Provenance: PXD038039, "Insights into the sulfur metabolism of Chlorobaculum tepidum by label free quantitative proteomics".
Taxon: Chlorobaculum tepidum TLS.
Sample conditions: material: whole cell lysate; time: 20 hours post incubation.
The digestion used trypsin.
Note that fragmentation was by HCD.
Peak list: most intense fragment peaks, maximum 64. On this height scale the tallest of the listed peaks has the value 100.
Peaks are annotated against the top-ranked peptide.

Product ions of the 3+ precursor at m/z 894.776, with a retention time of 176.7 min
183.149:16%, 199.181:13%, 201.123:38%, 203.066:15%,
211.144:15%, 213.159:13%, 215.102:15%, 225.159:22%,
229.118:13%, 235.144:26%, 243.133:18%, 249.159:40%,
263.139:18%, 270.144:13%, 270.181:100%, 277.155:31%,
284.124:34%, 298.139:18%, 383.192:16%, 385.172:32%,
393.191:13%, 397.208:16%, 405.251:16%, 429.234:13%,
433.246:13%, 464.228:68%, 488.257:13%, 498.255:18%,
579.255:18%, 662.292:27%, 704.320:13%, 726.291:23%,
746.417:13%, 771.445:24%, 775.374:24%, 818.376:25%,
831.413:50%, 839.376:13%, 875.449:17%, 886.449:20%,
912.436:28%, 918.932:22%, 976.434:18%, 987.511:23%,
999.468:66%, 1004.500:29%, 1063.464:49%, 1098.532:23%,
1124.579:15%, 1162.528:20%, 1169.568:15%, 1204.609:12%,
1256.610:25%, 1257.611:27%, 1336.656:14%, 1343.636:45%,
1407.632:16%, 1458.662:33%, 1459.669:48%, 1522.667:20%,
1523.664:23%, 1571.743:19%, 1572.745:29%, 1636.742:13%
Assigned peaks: {"270.181": "b3", "464.228": "y4", "999.468": "y9-64", "1063.464": "y9", "1459.669": "y14-64 isotope", "1343.636": "y13-64", "1458.662": "y14-64", "1572.745": "y15-64 isotope", "912.436": "y8-64", "1257.611": "y12-64 isotope", "662.292": "y6-64", "818.376": "y15(2+)", "1256.610": "y12-64", "775.374": "y7-64", "1098.532": "y10-64", "1523.664": "y14 isotope", "726.291": "y6", "1162.528": "y10", "1522.667": "y14", "1571.743": "y15-64", "579.255": "y5", "976.434": "y8", "1407.632": "y13", "405.251": "a4", "1169.568": "y11-64", "429.234": "int SLLD", "839.376": "y7", "433.246": "b4", "393.191": "y3", "704.320": "y13(2+)"}
Sequences that fit:
#1 GVLYVDSLSLLDSSAVSHIM(ox)DAMSR - 0.99
Bond coverage: 13 of 24
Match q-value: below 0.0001
From protein: Magnesium-chelatase 67 kDa subunit (bchD, Q93SW0)
Species: Chlorobaculum tepidum
Precursor neutral mass: 2681.306 Da
Residues the ladder does not order: G1-L3, V5-L10, S13-A15, M23-R25
Apparently also in the isolation window: LPADVVQLEYELEYGTDKIEM(ox)HTDALVQGQR (4+), giving b2 211.144, b4 397.208, y4 488.257, y7 771.445, y10 1124.579